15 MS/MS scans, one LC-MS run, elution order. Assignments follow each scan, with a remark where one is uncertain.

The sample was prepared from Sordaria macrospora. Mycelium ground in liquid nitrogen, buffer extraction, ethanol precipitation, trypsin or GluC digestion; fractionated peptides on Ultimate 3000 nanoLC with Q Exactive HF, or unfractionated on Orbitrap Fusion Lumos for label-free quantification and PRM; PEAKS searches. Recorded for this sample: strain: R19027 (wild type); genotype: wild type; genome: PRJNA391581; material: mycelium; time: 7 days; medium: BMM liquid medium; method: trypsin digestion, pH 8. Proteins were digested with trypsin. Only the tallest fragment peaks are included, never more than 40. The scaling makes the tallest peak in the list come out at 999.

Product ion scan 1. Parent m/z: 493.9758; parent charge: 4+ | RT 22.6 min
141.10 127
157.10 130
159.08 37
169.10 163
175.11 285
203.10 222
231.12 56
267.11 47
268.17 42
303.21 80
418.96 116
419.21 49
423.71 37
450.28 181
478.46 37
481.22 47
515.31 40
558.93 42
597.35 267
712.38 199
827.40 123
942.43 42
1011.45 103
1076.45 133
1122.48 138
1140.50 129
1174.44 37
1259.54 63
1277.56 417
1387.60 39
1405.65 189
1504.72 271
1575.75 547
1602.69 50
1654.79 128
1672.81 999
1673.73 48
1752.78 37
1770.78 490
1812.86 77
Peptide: TTPAVKHES(ph)DDDFFKR, strong
Fragment ions: y2 (303.21), y3 (450.28), y4 (597.35), y5 (712.38), y6 (827.40), y7 (942.43), y12 (1602.69), y13 (1673.73), y14 (1770.78), b2 (203.10), y8-H3PO4 (1011.45), y9-H3PO4 (1140.50), y10-H3PO4 (1277.56), y11-H3PO4 (1405.65), y12-H3PO4 (1504.72), y13-H3PO4 (1575.75), y14-H3PO4 (1672.81), y14-H2O (1752.78), a2 (175.11), internal-PA-CO (141.10), internal-PA (169.10), internal-HE (267.11), internal-PAV (268.17)

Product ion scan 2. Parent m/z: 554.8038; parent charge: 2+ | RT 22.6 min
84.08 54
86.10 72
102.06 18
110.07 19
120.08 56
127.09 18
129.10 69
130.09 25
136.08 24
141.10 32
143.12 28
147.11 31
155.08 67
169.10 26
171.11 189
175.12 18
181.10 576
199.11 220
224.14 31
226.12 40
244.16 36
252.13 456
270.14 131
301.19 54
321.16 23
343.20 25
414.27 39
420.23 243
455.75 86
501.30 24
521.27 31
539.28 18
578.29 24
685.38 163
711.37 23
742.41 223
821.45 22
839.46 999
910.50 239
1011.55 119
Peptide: PTAPGPSSLGPK, very strong
Fragment ions: y1 (147.11), y2 (244.16), y3 (301.19), y4 (414.27), y5 (501.30), y7 (685.38), y7^2+ (343.20), y8 (742.41), y9 (839.46), y9^2+ (420.23), y10 (910.50), y10^2+ (455.75), y11 (1011.55), b2 (199.11), b3 (270.14), b6 (521.27), y1-H2O (129.10), y1-NH3 (130.09), y9-H2O (821.45), b2-H2O (181.10), b3-H2O (252.13), a2 (171.11), internal-PG-CO (127.09), internal-AP-CO (141.10), internal-PG (155.08), internal-AP (169.10), internal-APG (226.12), internal-PGPSSL (539.28), imm. K-NH3 (84.08), imm. L/I (86.10)

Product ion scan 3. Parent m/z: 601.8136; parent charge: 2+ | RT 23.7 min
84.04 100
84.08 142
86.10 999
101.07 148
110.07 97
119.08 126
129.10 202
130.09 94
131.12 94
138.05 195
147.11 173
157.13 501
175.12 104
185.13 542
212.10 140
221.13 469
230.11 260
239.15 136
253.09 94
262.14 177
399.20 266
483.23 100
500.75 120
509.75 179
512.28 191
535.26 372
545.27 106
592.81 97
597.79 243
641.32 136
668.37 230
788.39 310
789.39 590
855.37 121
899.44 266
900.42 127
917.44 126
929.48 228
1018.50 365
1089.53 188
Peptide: IATQ(deam)FELHDK, strong
Fragment ions: y1 (147.11), y2 (262.14), y3 (399.20), y4 (512.28), y5 (641.32), y6 (788.39), y7 (917.44), y8 (1018.50), y8^2+ (509.75), y9 (1089.53), y9^2+ (545.27), b2 (185.13), y1-H2O (129.10), y1-NH3 (130.09), y7-H2O (899.44), y7-NH3 (900.42), y8-H2O^2+ (500.75), a2 (157.13), precursor-H2O^2+ (592.81), internal-HD (253.09), imm. E-H2O (84.04), imm. K-NH3 (84.08), imm. L/I (86.10), imm. H (110.07)

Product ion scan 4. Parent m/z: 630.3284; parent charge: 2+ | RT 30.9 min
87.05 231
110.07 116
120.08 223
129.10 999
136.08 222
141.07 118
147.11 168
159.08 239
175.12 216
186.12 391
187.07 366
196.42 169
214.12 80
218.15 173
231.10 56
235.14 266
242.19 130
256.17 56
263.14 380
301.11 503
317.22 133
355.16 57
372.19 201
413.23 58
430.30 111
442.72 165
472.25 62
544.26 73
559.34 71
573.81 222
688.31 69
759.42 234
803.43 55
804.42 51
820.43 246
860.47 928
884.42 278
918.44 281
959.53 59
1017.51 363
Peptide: GENVTEAELVAK, very strong
Fragment ions: y1 (147.11), y2 (218.15), y3 (317.22), y4 (430.30), y5 (559.34), y8 (860.47), y9 (959.53), b2 (187.07), b3 (301.11), y1-H2O (129.10), a2 (159.08), imm. N (87.05)

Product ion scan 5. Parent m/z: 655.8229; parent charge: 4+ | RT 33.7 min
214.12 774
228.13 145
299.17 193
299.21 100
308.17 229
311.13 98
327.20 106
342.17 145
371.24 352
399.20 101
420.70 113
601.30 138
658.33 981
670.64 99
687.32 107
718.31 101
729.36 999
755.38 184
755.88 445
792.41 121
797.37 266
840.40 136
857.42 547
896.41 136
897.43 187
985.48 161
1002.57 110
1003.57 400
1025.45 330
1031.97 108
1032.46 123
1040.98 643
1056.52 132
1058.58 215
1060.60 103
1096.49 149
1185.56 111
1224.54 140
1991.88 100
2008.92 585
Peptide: AAALNVASESLGHDVEAQQAGSD(-h2o)GGKR, moderate or AAALNVASESLGHDVEAQQAGS(-h2o)DGGKR, very weak
These differ only in where the modification sits.
Fragment ions for the leading candidate: y6 (601.30), y7 (658.33), y8 (729.36), y9 (857.42), y10 (985.48), y11 (1056.52), y12 (1185.56), y16^2+ (797.37), y18^2+ (897.43), y20^3+ (670.64), y21^2+ (1040.98), b3 (214.12), b4 (327.20), y9-NH3 (840.40), y9-NH3^2+ (420.70), y21-H2O^2+ (1031.97), y21-NH3^2+ (1032.46), a4 (299.21), internal-LN (228.13), internal-ALN (299.17), internal-LGH (308.17), internal-AQQA (399.20)

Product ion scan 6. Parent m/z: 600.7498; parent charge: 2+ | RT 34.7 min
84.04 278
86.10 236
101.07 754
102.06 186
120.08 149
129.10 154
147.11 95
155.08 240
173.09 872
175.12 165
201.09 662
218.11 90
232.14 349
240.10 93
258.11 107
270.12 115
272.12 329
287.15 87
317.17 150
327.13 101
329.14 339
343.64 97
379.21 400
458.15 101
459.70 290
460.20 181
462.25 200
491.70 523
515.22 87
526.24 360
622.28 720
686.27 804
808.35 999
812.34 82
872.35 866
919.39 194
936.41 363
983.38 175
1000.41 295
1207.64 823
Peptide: AEQWC(cam)M(ox)FGR, very strong
Fragment ions: y1 (175.12), y2 (232.14), y3 (379.21), y4 (526.24), y5 (686.27), y5^2+ (343.64), y6 (872.35), y7 (1000.41), b2 (201.09), b3 (329.14), b4 (515.22), y4-CH4SO (462.25), y5-CH4SO (622.28), y6-CH4SO (808.35), y7-CH4SO (936.41), y7-NH3 (983.38), a2 (173.09), internal-EQ-H2O (240.10), internal-EQ (258.11), imm. E-H2O (84.04), imm. Q (101.07), imm. E (102.06), imm. F (120.08)

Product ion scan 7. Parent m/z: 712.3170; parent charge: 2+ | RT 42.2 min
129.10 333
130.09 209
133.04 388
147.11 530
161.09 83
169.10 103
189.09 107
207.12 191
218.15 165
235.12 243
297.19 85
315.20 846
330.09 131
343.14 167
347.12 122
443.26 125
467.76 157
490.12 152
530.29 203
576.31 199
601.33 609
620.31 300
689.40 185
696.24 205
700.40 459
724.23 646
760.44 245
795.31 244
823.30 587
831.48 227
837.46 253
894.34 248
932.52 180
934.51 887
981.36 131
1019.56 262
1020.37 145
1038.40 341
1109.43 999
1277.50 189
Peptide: C(pyrocam)WC(cam)PHVASGAPAK, moderate
Fragment ions: y1 (147.11), y2 (218.15), y3 (315.20), y5 (443.26), y6 (530.29), y7 (601.33), y8 (700.40), y9 (837.46), y10 (934.51), y10^2+ (467.76), b2 (330.09), b3 (490.12), b5 (724.23), b6 (823.30), b7 (894.34), b8 (981.36), b9 (1038.40), b10 (1109.43), b12 (1277.50), y1-H2O (129.10), y1-NH3 (130.09), y3-H2O (297.19), b9-H2O (1020.37), a5 (696.24), a6 (795.31), internal-AP (169.10), internal-PH-CO (207.12), internal-PH (235.12), internal-WC(cam) (347.12), imm. C(cam) (133.04)

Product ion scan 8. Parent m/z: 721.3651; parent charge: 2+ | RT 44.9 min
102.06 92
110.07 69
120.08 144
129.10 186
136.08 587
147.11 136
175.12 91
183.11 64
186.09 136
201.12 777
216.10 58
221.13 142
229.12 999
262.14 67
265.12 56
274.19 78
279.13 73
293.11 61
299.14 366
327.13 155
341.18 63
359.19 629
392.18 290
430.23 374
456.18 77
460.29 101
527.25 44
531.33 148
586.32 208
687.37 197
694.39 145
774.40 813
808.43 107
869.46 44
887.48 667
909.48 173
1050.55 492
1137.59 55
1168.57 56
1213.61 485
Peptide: VEYYLSTGVAPDK, very strong
Fragment ions: y1 (147.11), y2 (262.14), y3 (359.19), y4 (430.23), y6 (586.32), y7 (687.37), y8 (774.40), y9 (887.48), y10 (1050.55), y11 (1213.61), b2 (229.12), b3 (392.18), y1-H2O (129.10), y3-H2O (341.18), a2 (201.12), internal-EY-CO (265.12), internal-EY (293.11), internal-YY-CO (299.14), internal-YY (327.13), internal-EYY (456.18), internal-YYLS (527.25), imm. E (102.06), imm. Y (136.08)

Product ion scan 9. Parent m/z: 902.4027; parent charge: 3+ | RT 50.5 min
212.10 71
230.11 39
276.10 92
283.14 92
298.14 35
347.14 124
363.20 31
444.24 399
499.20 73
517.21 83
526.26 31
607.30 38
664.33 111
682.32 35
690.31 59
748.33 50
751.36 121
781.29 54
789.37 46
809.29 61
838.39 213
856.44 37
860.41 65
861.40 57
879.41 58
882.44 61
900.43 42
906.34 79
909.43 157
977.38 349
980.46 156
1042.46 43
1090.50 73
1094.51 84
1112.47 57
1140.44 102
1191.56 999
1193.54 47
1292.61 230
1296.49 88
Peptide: M(ox)QAST(ph)PPPAYSSVTPNAASSGYPAEK, moderate or M(ox)QAS(ph)TPPPAYSSVTPNAASSGYPAEK, very weak
These differ only in where the modification sits.
Fragment ions for the leading candidate: y4 (444.24), y5 (607.30), y6 (664.33), y7 (751.36), y8 (838.39), y9 (909.43), y10 (980.46), y11 (1094.51), y12 (1191.56), y13 (1292.61), b2 (276.10), b3 (347.14), b7 (809.29), b8 (906.34), b9 (977.38), b10 (1140.44), b2-CH4SO (212.10), b3-CH4SO (283.14), b5-H3PO4 (517.21), b9-H3PO4 (879.41), b10-H3PO4 (1042.46), b12-H2O (1296.49), a7 (781.29), internal-AAS (230.11), internal-PAE (298.14), internal-PPPA (363.20), internal-PPPAY (526.26)

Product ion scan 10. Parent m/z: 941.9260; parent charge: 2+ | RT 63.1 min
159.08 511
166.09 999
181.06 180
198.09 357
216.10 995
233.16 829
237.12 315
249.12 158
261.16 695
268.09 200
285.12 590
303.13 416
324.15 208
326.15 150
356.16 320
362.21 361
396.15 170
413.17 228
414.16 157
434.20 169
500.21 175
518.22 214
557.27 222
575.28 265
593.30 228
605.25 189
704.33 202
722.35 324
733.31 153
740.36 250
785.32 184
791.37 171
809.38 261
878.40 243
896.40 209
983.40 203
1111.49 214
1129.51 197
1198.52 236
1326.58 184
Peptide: LFTSGSFSSSQSQSQSAF, strong
Fragment ions: y1 (166.09), y2 (237.12), y3 (324.15), b2 (261.16), b3 (362.21), b6 (593.30), b7 (740.36), b11 (1129.51), y4-H2O (434.20), b6-H2O (575.28), b7-H2O (722.35), b8-H2O (809.38), b13-H2O (1326.58), a2 (233.16), internal-SA (159.08), internal-SQ-H2O (198.09), internal-SQ (216.10), internal-FT (249.12), internal-SSQ-H2O (285.12), internal-SSQ (303.13)

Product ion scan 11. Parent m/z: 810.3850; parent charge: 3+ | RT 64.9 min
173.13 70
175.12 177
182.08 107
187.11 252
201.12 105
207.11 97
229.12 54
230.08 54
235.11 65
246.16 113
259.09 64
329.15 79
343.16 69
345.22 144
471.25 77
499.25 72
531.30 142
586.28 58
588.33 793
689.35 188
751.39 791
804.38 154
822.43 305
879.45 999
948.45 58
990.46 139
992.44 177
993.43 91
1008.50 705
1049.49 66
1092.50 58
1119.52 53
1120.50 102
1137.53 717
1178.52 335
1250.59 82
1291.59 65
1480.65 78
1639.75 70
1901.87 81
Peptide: SVENYDKLNDIEEGAYGWVAR isolated at M+1, very strong
Fragment ions: y1 (175.12), y2 (246.16), y3 (345.22), y4 (531.30), y5 (588.33), y6 (751.39), y7 (822.43), y8 (879.45), y9 (1008.50), y10 (1137.53), b2 (187.11), b10 (1178.52), y10-H2O (1119.52), y10-NH3 (1120.50), precursor-NH3^3+ (804.38), internal-VE-CO (201.12), internal-AY-CO (207.11), internal-VE (229.12), internal-ND (230.08), internal-AY (235.11), internal-EE (259.09), internal-VEN (343.16), internal-DKLN (471.25)

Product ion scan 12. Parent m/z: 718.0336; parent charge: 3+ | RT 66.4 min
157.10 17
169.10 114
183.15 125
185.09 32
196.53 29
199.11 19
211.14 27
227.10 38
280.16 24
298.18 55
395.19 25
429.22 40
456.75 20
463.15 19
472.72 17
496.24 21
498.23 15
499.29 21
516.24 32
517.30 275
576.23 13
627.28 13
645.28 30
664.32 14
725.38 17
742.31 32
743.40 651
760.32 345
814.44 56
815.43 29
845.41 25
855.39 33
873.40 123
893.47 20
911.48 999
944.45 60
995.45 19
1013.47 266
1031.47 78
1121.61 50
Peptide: PSIMSEDIASPIPAPEPTATK, very strong
Fragment ions: y5 (517.30), y7 (743.40), y8 (814.44), y9 (911.48), y11 (1121.61), b2 (185.09), b3 (298.18), b4 (429.22), b5 (516.24), b6 (645.28), b7 (760.32), b8 (873.40), b9 (944.45), b10 (1031.47), y5-H2O (499.29), y7-H2O (725.38), y9-H2O (893.47), b3-H2O (280.16), b5-H2O (498.23), b6-H2O (627.28), b7-H2O (742.31), b8-H2O (855.39), b10-H2O (1013.47), a2 (157.10), a8 (845.41), internal-PA (169.10), internal-PI-CO (183.15), internal-PT (199.11), internal-PI (211.14), internal-PE (227.10), internal-PAPE (395.19), internal-MSED (463.15)

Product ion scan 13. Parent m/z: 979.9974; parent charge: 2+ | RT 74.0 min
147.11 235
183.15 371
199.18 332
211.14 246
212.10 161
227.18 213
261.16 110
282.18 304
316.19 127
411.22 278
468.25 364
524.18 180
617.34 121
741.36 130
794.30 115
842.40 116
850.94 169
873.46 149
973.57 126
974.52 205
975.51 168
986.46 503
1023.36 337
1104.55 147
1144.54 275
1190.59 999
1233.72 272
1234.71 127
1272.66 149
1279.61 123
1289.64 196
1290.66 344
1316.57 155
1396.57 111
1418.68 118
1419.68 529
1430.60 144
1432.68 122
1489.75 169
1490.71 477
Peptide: SATPIAEVSETAAEVADVAK, moderate
Fragment ions: y1 (147.11), y9 (873.46), y10 (974.52), y12 (1190.59), y13 (1289.64), y14 (1418.68), y15 (1489.75), internal-PIA (282.18)

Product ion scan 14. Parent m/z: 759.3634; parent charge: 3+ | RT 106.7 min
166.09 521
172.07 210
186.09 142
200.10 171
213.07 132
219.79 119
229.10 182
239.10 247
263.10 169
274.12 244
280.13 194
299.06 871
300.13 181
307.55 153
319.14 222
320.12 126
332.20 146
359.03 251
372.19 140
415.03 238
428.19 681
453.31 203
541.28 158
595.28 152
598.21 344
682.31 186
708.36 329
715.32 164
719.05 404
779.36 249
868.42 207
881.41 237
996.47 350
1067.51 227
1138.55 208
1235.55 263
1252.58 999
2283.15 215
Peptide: SGIGGPSGPSAQAANPMAQLFGNF, strong
Fragment ions: y1 (166.09), y2 (280.13), b5 (372.19), b11 (868.42), b12 (996.47), b13 (1067.51), b14 (1138.55), b15 (1252.58), y2-NH3 (263.10), y3-NH3 (320.12), b8-H2O (595.28), b10-H2O (779.36), b15-NH3 (1235.55), internal-PMA (300.13), internal-PMAQ (428.19), internal-PMAQL (541.28)

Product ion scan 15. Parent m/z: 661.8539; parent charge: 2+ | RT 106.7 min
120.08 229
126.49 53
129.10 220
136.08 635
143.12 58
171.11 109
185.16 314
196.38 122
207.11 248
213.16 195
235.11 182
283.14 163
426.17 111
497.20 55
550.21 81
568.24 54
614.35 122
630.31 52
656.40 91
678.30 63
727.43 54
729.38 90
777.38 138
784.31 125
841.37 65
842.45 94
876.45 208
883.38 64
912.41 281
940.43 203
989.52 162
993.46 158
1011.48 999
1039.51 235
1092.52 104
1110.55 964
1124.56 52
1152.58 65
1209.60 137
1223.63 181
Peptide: VVIVAYFD(-h2o)ATDK, weak or VVIVAYFDATD(-h2o)K, weak or VVIVAYFDAT(-h2o)DK, very weak
These differ only in where the modification sits.
Fragment ions for the leading candidate: y6 (678.30), y7 (841.37), y8 (912.41), y9 (1011.48), y10 (1124.56), y11 (1223.63), y1-H2O (129.10), y9-H2O (993.46), imm. F (120.08), imm. Y (136.08)